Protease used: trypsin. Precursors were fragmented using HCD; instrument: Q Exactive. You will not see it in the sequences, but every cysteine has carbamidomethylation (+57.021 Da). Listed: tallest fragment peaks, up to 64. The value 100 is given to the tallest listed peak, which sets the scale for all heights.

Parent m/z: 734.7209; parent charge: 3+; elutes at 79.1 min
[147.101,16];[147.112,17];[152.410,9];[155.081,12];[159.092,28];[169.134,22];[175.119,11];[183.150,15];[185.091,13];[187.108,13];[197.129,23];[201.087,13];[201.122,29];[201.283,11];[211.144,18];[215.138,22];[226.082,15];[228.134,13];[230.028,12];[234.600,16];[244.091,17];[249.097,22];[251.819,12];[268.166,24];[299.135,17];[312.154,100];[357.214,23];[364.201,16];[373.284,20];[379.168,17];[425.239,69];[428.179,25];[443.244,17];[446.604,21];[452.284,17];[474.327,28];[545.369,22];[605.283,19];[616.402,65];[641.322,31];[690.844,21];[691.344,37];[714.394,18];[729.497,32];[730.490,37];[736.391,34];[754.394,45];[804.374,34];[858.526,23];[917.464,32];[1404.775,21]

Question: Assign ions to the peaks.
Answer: y1 +K 147.112 | y3 +LL 373.284 | y4 +T 474.327 | y5 +A 545.369 | y6 +A 616.402 | y7 +I 729.497 | y8 +E 858.526 | b2 +IP 211.144 | b4 +VD 425.239 | b7 +LSE 754.394 | b8 +Y 917.464 | b7-H2O 736.391 | a2 183.150 | internal-PSN 299.135 | internal-PVD 312.154 | internal-IAAT 357.214 | internal-PSNE 428.179

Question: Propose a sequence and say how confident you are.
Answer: IPVDLSEYPSNEEIAATLLK
Probability: 99%